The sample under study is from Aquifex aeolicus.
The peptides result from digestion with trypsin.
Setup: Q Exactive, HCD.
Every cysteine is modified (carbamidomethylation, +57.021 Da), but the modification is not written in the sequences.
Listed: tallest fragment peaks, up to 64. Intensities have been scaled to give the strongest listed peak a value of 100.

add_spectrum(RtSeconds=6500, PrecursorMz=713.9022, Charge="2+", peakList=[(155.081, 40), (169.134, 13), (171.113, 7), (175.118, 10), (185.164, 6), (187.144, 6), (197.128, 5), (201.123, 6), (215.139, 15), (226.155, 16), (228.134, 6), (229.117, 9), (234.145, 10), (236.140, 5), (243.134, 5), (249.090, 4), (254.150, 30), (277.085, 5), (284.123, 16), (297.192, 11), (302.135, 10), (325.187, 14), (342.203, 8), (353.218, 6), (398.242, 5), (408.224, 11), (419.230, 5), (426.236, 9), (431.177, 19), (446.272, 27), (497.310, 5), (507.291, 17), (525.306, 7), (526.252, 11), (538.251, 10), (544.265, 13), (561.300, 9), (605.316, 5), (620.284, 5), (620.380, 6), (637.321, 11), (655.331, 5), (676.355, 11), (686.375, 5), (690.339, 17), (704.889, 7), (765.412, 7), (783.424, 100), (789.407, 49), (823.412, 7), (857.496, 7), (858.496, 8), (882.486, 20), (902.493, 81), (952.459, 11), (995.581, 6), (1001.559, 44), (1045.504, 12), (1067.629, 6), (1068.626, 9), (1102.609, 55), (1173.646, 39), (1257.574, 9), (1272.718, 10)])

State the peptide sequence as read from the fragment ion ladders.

Taking the precursor at m/z 713.9022 with its charge of 2+, we get a neutral mass of 1425.790 Da.

y fragments, read from the C-terminus, starting with one water and one proton (19.018):
y1 175.118: +156.100 = R
y 446.272: +271.154 = an unassigned stretch
y 561.300: +115.028 = D
y 690.339: +129.039 = E
y 789.407: +99.068 = V
y 902.493: +113.086 = L/I
y 1001.559: +99.066 = V
y 1102.609: +101.050 = T
y 1173.646: +71.037 = A
y 1272.718: +99.072 = V
From the final y ion to the whole peptide (MH+): 154.08 = maybe G + P; order not shown

Reading from the N-terminal end, the b series starts at a proton (1.007):
b2 155.081: +154.074 = maybe G + P; order not shown
b3 254.150: +99.069 = V
b4 325.187: +71.037 = A
b5 426.236: +101.049 = T
b6 525.306: +99.070 = V

From these steps alone: <154.074>VATVLVED<271.154>R. Read L as L or I.

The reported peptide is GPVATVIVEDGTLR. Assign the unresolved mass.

GP accounts for the 154.074 gap (calc. 154.074).
GTL accounts for the 271.154 gap (calc. 271.153).
Its calculated mass is 1425.783 Da, and the precursor gives 1425.790.

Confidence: fairly confident, 90%
Matched peaks: b2 at 155.081, PV-28 internal at 169.134, VA internal at 171.113, y1 at 175.118, TL-28 internal at 187.144, PV internal at 197.128, TV internal at 201.123, TL internal at 215.139, a3 at 226.155, VE internal at 229.117, b3-18 at 236.140, b3 at 254.150, a4 at 297.192, b4 at 325.187, IVE internal at 342.203, a5 at 398.242, b5-18 at 408.224, b5 at 426.236, y4 at 446.272, a6 at 497.310, b6-18 at 507.291, b6 at 525.306, y5-17 at 544.265, y5 at 561.300, b7-18 at 620.380, y6 at 690.339, p-18^2 at 704.889, y7 at 789.407, y8 at 902.493, y9 at 1001.559, y10 at 1102.609, y11 at 1173.646, y12 at 1272.718